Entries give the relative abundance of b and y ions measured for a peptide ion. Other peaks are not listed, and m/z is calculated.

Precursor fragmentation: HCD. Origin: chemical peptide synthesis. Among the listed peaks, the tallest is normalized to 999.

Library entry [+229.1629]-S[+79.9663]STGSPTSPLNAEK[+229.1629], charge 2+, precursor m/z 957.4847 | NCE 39
376.276;999 <y1>
397.169;170 <b1>
505.318;330 <y2>
576.355;320 <y3>
593.337;30 <y9 2+>
642.270;30 <b4>
690.398;330 <y4>
729.302;40 <b5>
803.482;40 <y5>
900.535;609 <y6>
987.567;160 <y7>
1088.615;40 <y8>
1185.668;210 <y9>
1329.721;40 <y11>

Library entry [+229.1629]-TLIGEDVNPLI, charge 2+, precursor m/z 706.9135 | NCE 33
245.186;80 <y2>
331.218;30 <b1>
342.239;400 <y3>
444.302;90 <b2>
456.282;40 <y4>
557.386;220 <b3>
614.407;50 <b4>
743.450;150 <b5>
858.477;659 <b6>
957.545;300 <b7>
1071.588;999 <b8>

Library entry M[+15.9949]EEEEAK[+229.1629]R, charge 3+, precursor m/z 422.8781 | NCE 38
175.119;519 <y1>
266.692;160 <y2 2+>
277.085;50 <b2>
302.211;589 <y3 2+>
366.732;689 <y4 2+>
431.253;999 <y5 2+>
495.775;989 <y6 2+>
560.296;470 <y7 2+>

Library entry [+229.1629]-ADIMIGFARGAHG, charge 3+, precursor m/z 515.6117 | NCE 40
213.098;180 <y2>
301.207;90 <b1>
341.157;60 <y4>
358.185;30 <y7 2+>
386.696;40 <y8 2+>
416.234;999 <b2>
529.318;869 <b3>
568.295;80 <y6>
602.839;50 <b9 2+>
631.350;120 <b10 2+>
660.359;519 <b4>
666.868;120 <b11 2+>
715.363;100 <y7>
772.385;539 <y8>
830.464;70 <b6>
885.469;140 <y9>
1016.509;30 <y10>

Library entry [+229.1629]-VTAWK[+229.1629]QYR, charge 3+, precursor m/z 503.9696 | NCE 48
175.119;999 <y1>
329.239;559 <b1>
338.182;210 <y2>
430.286;599 <b2>
466.241;140 <y3>
501.323;569 <b3>
505.293;50 <y5 2+>
522.834;170 <b5 2+>
540.811;40 <y6 2+>
586.863;20 <b6 2+>
591.335;90 <y7 2+>
668.395;40 <b7 2+>
687.403;150 <b4>
823.499;20 <y4>
1080.615;40 <y6>

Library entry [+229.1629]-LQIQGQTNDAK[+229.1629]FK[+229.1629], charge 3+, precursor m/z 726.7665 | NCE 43
343.254;669 <b1>
376.276;360 <y1>
440.805;40 <y3 2+>
471.313;999 <b2>
476.323;360 <y4 2+>
523.344;350 <y2>
533.837;30 <y5 2+>
584.397;280 <b3>
590.858;30 <y6 2+>
641.382;40 <y7 2+>
712.456;190 <b4>
733.922;50 <y9 2+>
769.477;80 <b5>
854.493;20 <y11 2+>
880.602;40 <y3>
897.536;70 <b6>
951.639;80 <y4>
1066.666;20 <y5>
1180.709;30 <y6>
1227.653;70 <b9>

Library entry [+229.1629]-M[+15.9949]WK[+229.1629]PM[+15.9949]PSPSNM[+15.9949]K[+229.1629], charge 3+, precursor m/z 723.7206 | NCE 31
376.276;40 <y1>
377.206;60 <b1>
411.223;120 <y5 2+>
460.775;230 <b3 2+>
503.265;70 <y7 2+>
509.301;10 <b4 2+>
523.311;20 <y2>
563.285;20 <b2>
582.819;190 <b5 2+>
625.310;40 <y9 2+>
637.354;30 <y3>
674.862;220 <b7 2+>
724.386;999 <y4>
766.904;20 <b9 2+>
803.938;30 <y10 2+>
821.439;210 <y5>
823.925;20 <b10 2+>
896.978;40 <y11 2+>
908.471;20 <y6>
920.543;40 <b3>
1005.524;130 <y7>
1164.631;20 <b5>
1249.612;40 <y9>

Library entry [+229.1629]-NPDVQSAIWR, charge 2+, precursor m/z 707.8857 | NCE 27
175.119;310 <y1>
344.213;999 <b1>
361.198;60 <y2>
441.266;40 <b2>
474.282;20 <y3>
536.283;30 <y9 2+>
545.319;30 <y4>
556.293;599 <b3>
632.352;40 <y5>
655.361;90 <b4>
760.410;50 <y6>
783.420;40 <b5>
859.478;380 <y7>
870.452;40 <b6>
941.489;120 <b7>
974.505;20 <y8>
1054.573;120 <b8>
1071.558;400 <y9>
1240.652;50 <b9>

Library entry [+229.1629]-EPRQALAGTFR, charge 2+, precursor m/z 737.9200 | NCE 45
175.119;999 <y1>
322.187;170 <y2>
359.213;719 <b1>
406.235;60 <b5 2+>
423.235;40 <y3>
456.266;50 <b2>
462.777;60 <b6 2+>
480.257;120 <y4>
498.295;60 <b7 2+>
510.291;40 <y9 2+>
526.806;100 <b8 2+>
551.294;170 <y5>
558.817;340 <y10 2+>
577.330;30 <b9 2+>
612.367;120 <b3>
664.378;110 <y6>
735.415;220 <y7>
740.425;40 <b4>
811.462;50 <b5>
863.473;230 <y8>
924.546;40 <b6>
995.584;40 <b7>
1052.605;30 <b8>
1116.627;40 <y10>

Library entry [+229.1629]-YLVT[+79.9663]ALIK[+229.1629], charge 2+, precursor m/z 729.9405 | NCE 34
376.276;959 <y1>
393.234;889 <b1>
489.360;509 <y2>
506.318;879 <b2>
602.444;350 <y3>
605.386;679 <b3>
673.481;999 <y4>
854.495;30 <y5>
857.437;30 <b5>
970.521;90 <b6>
1066.647;40 <y7>
1083.605;60 <b7>

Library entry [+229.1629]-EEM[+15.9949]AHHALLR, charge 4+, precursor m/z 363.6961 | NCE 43
175.119;999 <y1>
288.203;646 <y2>
305.195;147 <y5 2+>
359.213;970 <b1>
373.725;29 <y6 2+>
401.287;441 <y3>
472.324;617 <y4>
488.255;500 <b2>
609.383;500 <y5>
635.291;29 <b3>
706.328;29 <b4>

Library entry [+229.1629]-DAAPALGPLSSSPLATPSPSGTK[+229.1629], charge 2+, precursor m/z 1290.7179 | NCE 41
345.197;619 <b1>
376.276;290 <y1>
416.234;839 <b2>
477.323;110 <y2>
487.271;999 <b3>
534.345;170 <y3>
584.324;200 <b4>
621.377;60 <y4>
655.361;480 <b5>
718.430;529 <y5>
768.445;200 <b6>
805.462;90 <y6>
825.467;160 <b7>
902.514;400 <y7>
1003.562;90 <y8>
1035.604;30 <b9>
1074.599;50 <y9>
1122.636;10 <b10>
1284.736;40 <y11>
1296.700;10 <b12>

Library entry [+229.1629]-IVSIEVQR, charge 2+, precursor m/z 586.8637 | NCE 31
175.119;460 <y1>
303.178;30 <y2>
343.254;440 <b1>
402.246;320 <y3>
442.323;210 <b2>
529.355;220 <b3>
531.289;60 <y4>
642.439;250 <b4>
644.373;50 <y5>
731.405;260 <y6>
771.481;999 <b5>
830.473;669 <y7>
870.550;350 <b6>
998.608;270 <b7>

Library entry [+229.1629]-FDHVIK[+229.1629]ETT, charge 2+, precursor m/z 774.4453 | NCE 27
377.239;140 <b1>
492.266;979 <b2>
599.871;330 <b6 2+>
629.324;230 <b3>
664.392;619 <b7 2+>
707.414;260 <y4>
714.916;519 <b8 2+>
728.393;360 <b4>
820.498;390 <y5>
841.477;240 <b5>
919.566;220 <y6>
1056.625;999 <y7>
1171.652;260 <y8>